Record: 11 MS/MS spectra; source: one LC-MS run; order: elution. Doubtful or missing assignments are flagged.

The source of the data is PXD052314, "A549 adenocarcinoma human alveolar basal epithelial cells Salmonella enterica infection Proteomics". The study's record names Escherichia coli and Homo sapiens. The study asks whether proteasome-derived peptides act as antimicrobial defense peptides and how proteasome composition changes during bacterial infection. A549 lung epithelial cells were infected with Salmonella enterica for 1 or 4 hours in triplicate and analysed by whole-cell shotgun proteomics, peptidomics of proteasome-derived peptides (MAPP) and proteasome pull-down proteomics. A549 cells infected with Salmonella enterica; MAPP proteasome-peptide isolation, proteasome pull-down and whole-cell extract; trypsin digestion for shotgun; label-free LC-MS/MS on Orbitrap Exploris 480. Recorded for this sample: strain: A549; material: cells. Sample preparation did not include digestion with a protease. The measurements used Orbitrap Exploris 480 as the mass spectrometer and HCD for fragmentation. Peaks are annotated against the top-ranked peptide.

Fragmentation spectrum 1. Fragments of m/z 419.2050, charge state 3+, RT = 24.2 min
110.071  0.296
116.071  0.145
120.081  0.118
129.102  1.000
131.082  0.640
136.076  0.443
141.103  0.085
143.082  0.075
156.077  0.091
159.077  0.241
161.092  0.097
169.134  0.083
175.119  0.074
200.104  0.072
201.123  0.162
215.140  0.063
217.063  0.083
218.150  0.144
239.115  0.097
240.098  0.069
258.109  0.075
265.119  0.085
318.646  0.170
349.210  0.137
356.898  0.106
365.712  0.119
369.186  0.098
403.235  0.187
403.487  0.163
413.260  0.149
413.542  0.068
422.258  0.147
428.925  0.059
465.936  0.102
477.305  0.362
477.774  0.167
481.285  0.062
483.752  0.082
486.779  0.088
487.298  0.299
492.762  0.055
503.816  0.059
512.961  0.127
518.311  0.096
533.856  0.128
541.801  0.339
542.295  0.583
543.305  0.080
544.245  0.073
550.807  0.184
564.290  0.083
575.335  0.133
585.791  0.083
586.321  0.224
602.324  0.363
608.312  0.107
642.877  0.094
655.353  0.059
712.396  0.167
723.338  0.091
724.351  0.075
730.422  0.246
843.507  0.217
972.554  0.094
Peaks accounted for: none made
Proposed peptides: unidentified

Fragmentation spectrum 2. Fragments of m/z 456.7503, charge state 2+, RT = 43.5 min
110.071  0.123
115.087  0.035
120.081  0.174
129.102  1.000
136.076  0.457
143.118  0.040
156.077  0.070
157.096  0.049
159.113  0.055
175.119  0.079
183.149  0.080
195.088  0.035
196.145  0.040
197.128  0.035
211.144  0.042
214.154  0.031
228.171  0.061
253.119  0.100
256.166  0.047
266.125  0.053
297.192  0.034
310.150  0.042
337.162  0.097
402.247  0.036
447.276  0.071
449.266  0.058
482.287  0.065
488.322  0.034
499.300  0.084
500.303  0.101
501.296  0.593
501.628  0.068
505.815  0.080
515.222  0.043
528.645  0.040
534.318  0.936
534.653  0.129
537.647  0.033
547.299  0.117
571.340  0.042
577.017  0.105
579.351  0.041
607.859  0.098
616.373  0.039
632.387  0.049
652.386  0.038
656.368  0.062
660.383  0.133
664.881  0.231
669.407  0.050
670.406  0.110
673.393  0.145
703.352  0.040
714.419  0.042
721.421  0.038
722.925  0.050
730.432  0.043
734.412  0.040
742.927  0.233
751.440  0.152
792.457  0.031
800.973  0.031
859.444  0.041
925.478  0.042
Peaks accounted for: 110.07 Imm-H, 136.08 Imm-Y, 195.09 b2, 253.12 y2, 266.13 b3, 337.16 b4, 547.30 b6, 632.39 a7, 660.38 b7
Proposed peptides:
  GHAAPILYA | likely, 70%

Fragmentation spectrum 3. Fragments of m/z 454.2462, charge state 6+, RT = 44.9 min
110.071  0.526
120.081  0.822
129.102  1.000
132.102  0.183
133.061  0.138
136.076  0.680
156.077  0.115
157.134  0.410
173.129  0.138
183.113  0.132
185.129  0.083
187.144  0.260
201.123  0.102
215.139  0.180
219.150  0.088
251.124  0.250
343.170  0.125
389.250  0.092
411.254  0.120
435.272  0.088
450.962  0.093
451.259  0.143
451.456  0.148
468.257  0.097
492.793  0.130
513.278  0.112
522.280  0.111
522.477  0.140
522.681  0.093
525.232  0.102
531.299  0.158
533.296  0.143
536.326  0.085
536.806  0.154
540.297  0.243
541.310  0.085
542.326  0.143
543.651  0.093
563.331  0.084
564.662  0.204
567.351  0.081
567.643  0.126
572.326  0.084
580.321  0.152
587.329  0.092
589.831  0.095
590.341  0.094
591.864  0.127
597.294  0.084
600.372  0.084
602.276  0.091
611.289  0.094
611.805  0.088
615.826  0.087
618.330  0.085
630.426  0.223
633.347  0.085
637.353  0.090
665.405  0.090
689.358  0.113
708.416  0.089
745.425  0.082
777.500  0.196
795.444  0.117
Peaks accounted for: 110.07 Imm-H, 120.08 Imm-F, 133.06 y2, 136.08 Imm-Y, 411.25 y7 2+, 540.30 y9 2+, 580.32 y5, 589.83 y10 2+, 618.33 y17 3+, 633.35 y11 2+, 708.42 y6
Proposed peptides:
  LFNHIDKSGLKDSSVEELKKRYGG | probable, 90%
Backbone bonds with an ion: 8 of 23; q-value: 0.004

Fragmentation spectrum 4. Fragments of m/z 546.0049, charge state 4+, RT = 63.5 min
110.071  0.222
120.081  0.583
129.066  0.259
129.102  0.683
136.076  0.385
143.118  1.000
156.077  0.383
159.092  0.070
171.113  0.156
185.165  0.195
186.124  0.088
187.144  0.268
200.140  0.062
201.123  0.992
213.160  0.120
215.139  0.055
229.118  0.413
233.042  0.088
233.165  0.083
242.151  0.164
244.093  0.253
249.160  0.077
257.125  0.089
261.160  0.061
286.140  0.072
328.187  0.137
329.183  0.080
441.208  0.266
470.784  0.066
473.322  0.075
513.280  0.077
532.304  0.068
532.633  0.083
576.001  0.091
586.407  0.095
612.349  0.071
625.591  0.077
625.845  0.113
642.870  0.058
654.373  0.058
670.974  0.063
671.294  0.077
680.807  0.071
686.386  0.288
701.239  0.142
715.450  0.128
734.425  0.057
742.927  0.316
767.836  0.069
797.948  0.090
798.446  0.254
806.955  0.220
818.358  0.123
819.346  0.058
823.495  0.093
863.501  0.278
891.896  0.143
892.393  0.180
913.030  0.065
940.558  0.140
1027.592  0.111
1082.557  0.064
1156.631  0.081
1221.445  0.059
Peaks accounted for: 110.07 Imm-H, 129.07 y2 2+, 136.08 Imm-Y, 156.08 y1, 200.14 b2, 257.13 y2, 329.18 b3, 441.21 y4, 818.36 y15-H2O 2+
Proposed peptides:
  KAEQAGDNLSCIM(+15.99)VTYPSTH | likely, 75%
Likely interfering peptide: GADLVLQISKESPQEIARKV/4 at m/z 546.06, with 244.09 b3, 473.32 y4, 586.41 y5, 715.45 y6, 940.56 y8, 1027.59 y9, 1156.63 y10

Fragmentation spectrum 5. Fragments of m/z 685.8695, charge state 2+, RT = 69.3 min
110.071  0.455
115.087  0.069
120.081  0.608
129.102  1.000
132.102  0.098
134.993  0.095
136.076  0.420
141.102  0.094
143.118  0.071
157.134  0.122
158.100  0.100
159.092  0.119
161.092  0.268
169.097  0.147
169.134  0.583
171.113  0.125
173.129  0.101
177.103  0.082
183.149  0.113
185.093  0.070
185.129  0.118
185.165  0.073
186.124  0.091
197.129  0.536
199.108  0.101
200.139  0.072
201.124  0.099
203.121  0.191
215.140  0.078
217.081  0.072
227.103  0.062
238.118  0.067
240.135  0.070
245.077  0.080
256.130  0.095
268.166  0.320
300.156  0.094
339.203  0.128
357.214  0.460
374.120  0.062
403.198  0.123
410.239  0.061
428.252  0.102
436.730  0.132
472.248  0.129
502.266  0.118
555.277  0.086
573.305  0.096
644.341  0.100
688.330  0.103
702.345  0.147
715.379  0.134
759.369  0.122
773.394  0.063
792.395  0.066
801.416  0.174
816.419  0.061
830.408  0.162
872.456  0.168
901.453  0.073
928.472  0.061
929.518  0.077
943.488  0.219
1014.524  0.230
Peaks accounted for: 120.08 Imm-F, 157.13 a2, 161.09 y2, 185.13 b2, 238.12 PSA-H2O internal, 240.14 AAP internal, 256.13 PSA internal, 268.17 APV internal, 300.16 b3, 339.20 y4-H2O, 357.21 y4, 403.20 PSAF internal, 428.25 y5, 502.27 PSAFV internal, 555.28 b6, 573.31 PSAFVA internal, 702.35 b7, 801.42 b8, 872.46 b9, 943.49 b10, 1014.52 b11
Proposed peptides:
  LADPSAFVAAAPVAA | confident, 99%
Backbone bonds with an ion: 9 of 14; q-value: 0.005

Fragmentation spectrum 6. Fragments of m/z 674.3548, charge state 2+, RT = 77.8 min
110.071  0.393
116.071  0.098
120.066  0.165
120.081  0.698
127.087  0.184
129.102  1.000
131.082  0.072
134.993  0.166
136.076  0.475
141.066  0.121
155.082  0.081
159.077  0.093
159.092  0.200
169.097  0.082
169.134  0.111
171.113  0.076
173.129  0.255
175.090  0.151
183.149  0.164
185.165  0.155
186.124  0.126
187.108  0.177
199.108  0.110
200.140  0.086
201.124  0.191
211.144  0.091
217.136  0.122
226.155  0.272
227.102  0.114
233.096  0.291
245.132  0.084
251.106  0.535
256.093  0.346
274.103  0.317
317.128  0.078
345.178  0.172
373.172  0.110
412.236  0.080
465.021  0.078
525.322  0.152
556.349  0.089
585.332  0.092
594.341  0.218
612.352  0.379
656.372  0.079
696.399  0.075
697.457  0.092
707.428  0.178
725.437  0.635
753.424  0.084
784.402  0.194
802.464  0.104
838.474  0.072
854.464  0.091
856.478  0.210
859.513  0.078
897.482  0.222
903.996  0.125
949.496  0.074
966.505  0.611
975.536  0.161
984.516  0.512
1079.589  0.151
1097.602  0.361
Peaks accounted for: 120.07 y1, 131.08 a2, 141.07 b2-H2O, 159.08 b2, 159.09 Imm-W, 233.10 y2-H2O, 251.11 y2, 256.09 b3-H2O, 274.10 b3, 345.18 a4, 373.17 b4, 412.24 PKW internal, 525.32 PKWI internal, 612.35 PKWIS internal, 725.44 PKWISI internal, 784.40 b7, 897.48 b8, 966.51 b9-H2O, 975.54 y8, 984.52 b9, 1079.59 b10-H2O, 1097.60 b10
Proposed peptides:
  GTDVPKWISIMT | confident, 98%
Backbone bonds with an ion: 8 of 11; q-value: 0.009

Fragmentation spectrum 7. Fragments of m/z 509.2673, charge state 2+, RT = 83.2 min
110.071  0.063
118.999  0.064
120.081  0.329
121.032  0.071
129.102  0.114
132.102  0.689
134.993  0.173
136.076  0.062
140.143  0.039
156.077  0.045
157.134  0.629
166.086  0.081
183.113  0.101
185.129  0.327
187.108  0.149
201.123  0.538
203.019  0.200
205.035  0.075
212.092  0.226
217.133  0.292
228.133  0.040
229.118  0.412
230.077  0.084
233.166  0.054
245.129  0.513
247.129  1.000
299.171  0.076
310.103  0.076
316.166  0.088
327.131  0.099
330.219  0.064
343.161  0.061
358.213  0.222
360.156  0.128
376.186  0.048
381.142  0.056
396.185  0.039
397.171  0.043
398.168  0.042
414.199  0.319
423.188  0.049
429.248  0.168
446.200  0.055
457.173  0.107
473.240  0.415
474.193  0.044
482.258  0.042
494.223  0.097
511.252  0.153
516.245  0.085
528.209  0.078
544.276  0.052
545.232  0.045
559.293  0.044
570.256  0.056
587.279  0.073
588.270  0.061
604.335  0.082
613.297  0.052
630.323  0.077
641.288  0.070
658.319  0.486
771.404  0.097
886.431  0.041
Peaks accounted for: 120.08 Imm-F, 132.10 y1, 157.13 a2, 185.13 b2, 217.13 PF-CO internal, 228.13 IN internal, 229.12 y2-H2O, 230.08 ND internal, 245.13 PF internal, 247.13 y2, 299.17 b3, 327.13 NDP internal, 343.16 IND internal, 358.21 PFI internal, 360.16 DPF internal, 376.19 FID internal, 396.19 b4-H2O, 397.17 b4-NH3, 414.20 b4, 473.24 DPFI internal, 494.22 b5-NH3, 511.25 b5, 604.34 y5, 630.32 a6, 641.29 b6-NH3, 658.32 b6, 771.40 b7, 886.43 b8
Proposed peptides:
  AINDPFIDL | probable, 90%
Backbone bonds with an ion: 7 of 8

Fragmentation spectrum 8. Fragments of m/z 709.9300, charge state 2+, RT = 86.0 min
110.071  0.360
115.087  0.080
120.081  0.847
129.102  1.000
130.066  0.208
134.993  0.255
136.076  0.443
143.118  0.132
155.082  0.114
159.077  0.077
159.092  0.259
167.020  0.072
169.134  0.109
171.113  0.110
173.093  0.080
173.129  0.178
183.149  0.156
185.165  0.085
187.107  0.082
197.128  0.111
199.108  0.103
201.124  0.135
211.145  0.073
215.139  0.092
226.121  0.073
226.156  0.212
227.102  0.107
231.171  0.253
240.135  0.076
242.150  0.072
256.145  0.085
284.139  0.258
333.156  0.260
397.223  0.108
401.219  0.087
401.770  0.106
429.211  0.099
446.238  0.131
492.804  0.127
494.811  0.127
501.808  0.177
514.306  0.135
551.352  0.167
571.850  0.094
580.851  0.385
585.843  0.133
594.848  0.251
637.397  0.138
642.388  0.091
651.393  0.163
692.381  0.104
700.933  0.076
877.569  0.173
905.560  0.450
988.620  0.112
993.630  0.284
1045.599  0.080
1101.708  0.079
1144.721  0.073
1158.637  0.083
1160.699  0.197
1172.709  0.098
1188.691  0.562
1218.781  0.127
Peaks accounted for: 159.09 Imm-W, 173.09 a2, 231.17 y2, 397.22 LPW internal, 492.80 b9-H2O 2+, 501.81 b9 2+, 514.31 y4, 585.84 b10-H2O 2+, 594.85 b10 2+, 642.39 b11-H2O 2+, 651.39 b11 2+, 700.93 precursor-H2O 2+, 877.57 a8, 905.56 b8, 993.63 y8, 1160.70 a10, 1188.69 b10, 1218.78 y10
Proposed peptides:
  (+42.01)-GTPKPRILPWLV | probable, 90%
Backbone bonds with an ion: 6 of 11; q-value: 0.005

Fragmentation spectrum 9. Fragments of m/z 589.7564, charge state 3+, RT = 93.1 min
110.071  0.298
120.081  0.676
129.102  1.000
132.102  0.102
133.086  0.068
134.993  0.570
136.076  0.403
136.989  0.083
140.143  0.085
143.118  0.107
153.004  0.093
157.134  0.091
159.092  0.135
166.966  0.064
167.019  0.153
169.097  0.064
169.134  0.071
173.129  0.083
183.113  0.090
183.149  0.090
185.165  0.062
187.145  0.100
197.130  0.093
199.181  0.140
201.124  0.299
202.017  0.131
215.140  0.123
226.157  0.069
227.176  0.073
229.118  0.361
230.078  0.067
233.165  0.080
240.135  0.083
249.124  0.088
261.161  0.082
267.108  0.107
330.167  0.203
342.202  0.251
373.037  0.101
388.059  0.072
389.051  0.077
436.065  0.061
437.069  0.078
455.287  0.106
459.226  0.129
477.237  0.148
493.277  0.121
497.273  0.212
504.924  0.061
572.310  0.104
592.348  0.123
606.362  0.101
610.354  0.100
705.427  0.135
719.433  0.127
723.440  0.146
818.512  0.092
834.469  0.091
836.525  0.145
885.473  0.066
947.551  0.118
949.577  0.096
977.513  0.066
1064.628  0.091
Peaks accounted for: none made
Proposed peptides: unidentified
A peptide near this m/z would explain some peaks: LDLLLIHEVL/2 at m/z 589.36, with 132.10 y1, 229.12 b2, 342.20 b3, 455.29 b4, 497.27 y4, 610.35 y5, 723.44 y6, 818.51 b7, 836.53 y7, 947.55 b8

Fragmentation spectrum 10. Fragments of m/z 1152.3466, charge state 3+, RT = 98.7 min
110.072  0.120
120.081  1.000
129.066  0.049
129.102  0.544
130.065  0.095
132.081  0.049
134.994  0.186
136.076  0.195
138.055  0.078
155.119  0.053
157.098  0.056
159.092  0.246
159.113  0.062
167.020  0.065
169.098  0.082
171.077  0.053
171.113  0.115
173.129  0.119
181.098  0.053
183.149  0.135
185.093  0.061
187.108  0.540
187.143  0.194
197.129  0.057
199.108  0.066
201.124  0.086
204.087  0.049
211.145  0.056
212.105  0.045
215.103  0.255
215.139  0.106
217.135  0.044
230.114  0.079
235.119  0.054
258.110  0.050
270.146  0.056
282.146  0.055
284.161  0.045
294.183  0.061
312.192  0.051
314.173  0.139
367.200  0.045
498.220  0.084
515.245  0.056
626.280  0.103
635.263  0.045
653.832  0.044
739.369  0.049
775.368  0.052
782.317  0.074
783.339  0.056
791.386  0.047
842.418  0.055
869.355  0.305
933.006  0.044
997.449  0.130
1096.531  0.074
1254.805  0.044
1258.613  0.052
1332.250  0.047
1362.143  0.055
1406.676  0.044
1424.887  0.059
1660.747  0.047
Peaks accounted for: none made
Proposed peptides: unknown

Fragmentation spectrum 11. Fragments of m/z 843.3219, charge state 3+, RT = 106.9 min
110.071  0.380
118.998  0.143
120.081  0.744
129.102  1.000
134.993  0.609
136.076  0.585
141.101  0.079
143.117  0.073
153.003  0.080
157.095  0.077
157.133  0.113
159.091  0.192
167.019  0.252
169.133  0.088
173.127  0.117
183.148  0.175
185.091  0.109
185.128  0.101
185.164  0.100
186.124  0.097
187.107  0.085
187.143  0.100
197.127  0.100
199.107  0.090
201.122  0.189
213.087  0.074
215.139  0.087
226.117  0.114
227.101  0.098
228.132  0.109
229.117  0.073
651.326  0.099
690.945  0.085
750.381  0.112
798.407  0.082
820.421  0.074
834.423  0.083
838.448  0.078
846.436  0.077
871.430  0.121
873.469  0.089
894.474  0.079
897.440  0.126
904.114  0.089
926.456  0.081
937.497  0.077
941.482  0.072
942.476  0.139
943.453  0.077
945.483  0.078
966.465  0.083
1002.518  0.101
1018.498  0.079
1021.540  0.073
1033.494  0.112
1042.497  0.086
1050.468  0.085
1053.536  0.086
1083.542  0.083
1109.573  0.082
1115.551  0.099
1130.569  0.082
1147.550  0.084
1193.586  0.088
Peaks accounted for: none made
Proposed peptides: no peptide assigned